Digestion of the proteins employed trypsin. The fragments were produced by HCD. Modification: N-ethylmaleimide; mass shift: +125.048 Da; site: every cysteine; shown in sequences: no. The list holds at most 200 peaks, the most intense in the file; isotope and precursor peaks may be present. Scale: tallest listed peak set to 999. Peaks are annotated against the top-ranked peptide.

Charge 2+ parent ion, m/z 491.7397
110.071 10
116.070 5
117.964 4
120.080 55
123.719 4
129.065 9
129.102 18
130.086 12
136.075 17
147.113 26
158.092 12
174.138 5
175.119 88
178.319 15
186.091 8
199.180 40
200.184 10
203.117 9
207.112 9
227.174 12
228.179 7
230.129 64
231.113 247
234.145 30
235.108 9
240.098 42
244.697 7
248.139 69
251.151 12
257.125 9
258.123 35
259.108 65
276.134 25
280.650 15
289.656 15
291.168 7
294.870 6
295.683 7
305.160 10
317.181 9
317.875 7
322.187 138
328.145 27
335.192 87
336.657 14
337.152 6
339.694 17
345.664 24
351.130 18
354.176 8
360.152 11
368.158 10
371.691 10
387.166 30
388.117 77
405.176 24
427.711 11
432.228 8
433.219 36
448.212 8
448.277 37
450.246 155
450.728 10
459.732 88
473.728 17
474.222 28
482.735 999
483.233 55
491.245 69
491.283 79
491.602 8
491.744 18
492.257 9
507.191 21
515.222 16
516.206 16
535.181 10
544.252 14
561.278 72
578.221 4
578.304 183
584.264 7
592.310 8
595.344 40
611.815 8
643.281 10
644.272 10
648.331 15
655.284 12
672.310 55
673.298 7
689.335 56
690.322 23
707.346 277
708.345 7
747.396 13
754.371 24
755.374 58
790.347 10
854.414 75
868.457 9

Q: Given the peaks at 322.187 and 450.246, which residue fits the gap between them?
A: The gap equals 128.059 and corresponds to glutamine (Q), which has a residue mass of 128.059.

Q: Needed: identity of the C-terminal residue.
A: Arginine (R)

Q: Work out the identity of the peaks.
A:
175.119	y1
322.187	y2
450.246	y3
578.304	y4
289.656	y4++
707.346	y5
354.176	y5++
854.414	y6
427.711	y6++
276.134	b2
405.176	b3
158.092	y1-NH3
305.160	y2-NH3
433.219	y3-NH3
561.278	y4-NH3
689.335	y5-H2O
690.322	y5-NH3
345.664	y5-NH3++
258.123	b2-H2O
259.108	b2-NH3
387.166	b3-H2O
515.222	b4-H2O
516.206	b4-NH3
643.281	b5-H2O
644.272	b5-NH3
790.347	b6-H2O
248.139	a2
482.735	precursor-H2O++
491.744	precursor++
257.125	QQ internal
120.080	imm(F)
483.233	precursor-H2O++ isotope
708.345	y5 isotope

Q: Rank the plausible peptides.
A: QFEQQFR
Confidence in the match: 99%

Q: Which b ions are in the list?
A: b2 and b3.